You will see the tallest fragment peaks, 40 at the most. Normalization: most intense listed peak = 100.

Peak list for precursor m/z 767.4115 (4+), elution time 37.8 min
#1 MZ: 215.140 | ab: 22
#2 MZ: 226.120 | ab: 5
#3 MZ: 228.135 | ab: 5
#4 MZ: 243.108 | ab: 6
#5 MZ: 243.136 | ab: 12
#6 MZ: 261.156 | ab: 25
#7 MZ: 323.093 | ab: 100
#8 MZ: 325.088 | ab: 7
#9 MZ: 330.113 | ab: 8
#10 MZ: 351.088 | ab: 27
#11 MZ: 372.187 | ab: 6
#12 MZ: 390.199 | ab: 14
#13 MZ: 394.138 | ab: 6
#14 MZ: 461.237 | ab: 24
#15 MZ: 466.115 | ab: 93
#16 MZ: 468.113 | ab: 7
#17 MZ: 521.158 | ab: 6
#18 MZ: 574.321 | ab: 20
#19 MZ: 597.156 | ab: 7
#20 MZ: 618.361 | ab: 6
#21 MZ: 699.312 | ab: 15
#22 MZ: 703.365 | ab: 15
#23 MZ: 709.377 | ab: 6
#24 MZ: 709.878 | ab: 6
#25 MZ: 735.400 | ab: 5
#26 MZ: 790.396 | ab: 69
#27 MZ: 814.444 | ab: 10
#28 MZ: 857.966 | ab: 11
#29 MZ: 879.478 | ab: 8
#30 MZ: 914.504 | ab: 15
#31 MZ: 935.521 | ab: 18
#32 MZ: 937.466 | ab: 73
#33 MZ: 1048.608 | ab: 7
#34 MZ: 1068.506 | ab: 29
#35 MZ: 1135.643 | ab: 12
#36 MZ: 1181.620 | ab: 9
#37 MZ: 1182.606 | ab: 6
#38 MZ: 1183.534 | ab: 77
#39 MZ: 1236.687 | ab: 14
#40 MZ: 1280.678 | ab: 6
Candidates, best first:
* EIINQLDAENVLSPIHVAAEEGHVEVLK 0.90
Modified residues: none
Calculated monoisotopic mass: 3065.6033 Da
Mass error: +4.4 ppm
Intensity explained: 15%
Bond coverage: 8 of 27
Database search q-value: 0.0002
Stretches of unproven order: E1-I2, I3-V11, P14-I15, A18-E21, G22-K28
Ion assignments:
#1 MZ: 215.140 | ab: 22 | ion: a2
#2 MZ: 226.120 | ab: 5 | ion: ?
#3 MZ: 228.135 | ab: 5 | ion: ?
#4 MZ: 243.108 | ab: 6 | ion: ?
#5 MZ: 243.136 | ab: 12 | ion: b2
#6 MZ: 261.156 | ab: 25 | ion: y7^3
#7 MZ: 323.093 | ab: 100 | ion: ?
#8 MZ: 325.088 | ab: 7 | ion: ?
#9 MZ: 330.113 | ab: 8 | ion: ?
#10 MZ: 351.088 | ab: 27 | ion: ?
#11 MZ: 372.187 | ab: 6 | ion: ?
#12 MZ: 390.199 | ab: 14 | ion: ?
#13 MZ: 394.138 | ab: 6 | ion: ?
#14 MZ: 461.237 | ab: 24 | ion: ?
#15 MZ: 466.115 | ab: 93 | ion: ?
#16 MZ: 468.113 | ab: 7 | ion: ?
#17 MZ: 521.158 | ab: 6 | ion: ?
#18 MZ: 574.321 | ab: 20 | ion: ?
#19 MZ: 597.156 | ab: 7 | ion: ?
#20 MZ: 618.361 | ab: 6 | ion: ?
#21 MZ: 699.312 | ab: 15 | ion: ?
#22 MZ: 703.365 | ab: 15 | ion: ?
#23 MZ: 709.377 | ab: 6 | ion: y13^2
#24 MZ: 709.878 | ab: 6 | ion: y13^2+i
#25 MZ: 735.400 | ab: 5 | ion: ?
#26 MZ: 790.396 | ab: 69 | ion: ?
#27 MZ: 814.444 | ab: 10 | ion: y15^2
#28 MZ: 857.966 | ab: 11 | ion: y16^2
#29 MZ: 879.478 | ab: 8 | ion: ?
#30 MZ: 914.504 | ab: 15 | ion: y17^2
#31 MZ: 935.521 | ab: 18 | ion: ?
#32 MZ: 937.466 | ab: 73 | ion: ?
#33 MZ: 1048.608 | ab: 7 | ion: ?
#34 MZ: 1068.506 | ab: 29 | ion: ?
#35 MZ: 1135.643 | ab: 12 | ion: ?
#36 MZ: 1181.620 | ab: 9 | ion: y11
#37 MZ: 1182.606 | ab: 6 | ion: ?
#38 MZ: 1183.534 | ab: 77 | ion: ?
#39 MZ: 1236.687 | ab: 14 | ion: ?
#40 MZ: 1280.678 | ab: 6 | ion: y12

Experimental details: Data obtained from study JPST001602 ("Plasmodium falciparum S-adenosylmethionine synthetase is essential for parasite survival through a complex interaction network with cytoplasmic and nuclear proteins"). Sample conditions: organism: Plasmodium falciparum; strain: NF54; extract: streptavidin pull-down of biotinylated proteins; method: nanoLC-MS/MS Orbitrap Exploris 480 DDA positive mode. Cleavage enzyme: trypsin. The fragments were produced by HCD.